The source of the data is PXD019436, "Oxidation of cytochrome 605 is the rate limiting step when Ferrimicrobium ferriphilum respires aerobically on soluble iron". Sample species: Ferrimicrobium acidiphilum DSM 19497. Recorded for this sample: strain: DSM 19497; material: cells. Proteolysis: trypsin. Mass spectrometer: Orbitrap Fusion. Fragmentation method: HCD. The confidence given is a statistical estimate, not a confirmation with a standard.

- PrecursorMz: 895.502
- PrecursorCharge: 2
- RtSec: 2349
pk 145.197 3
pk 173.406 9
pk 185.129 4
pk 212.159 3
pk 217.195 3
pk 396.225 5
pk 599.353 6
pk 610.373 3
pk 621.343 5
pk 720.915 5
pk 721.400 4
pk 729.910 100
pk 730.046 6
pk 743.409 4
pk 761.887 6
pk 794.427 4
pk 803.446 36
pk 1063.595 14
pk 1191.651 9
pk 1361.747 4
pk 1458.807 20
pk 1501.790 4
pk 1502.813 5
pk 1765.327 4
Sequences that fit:
#1 AIFPGLQGGPLEHAIAAK	very likely, 90%
Mods: none | Chemical formula: C83H132N22O22 | Monoisotopic mass: 1788.9887 Da | Cleavages seen: 7 of 17 | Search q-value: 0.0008
Explained peaks:
- 610.37: y6
- 1063.60: y11
- 1191.65: y12
- 1361.75: y14
- 1458.81: y15
- 729.91: y15²⁺
- 803.45: y16²⁺
- 185.13: b2
- 599.35: b6
- 1501.79: b15
- 721.40: y7-H2O
- 720.92: y15-H2O²⁺
- 794.43: y16-H2O²⁺
- 396.23: internal PGLQ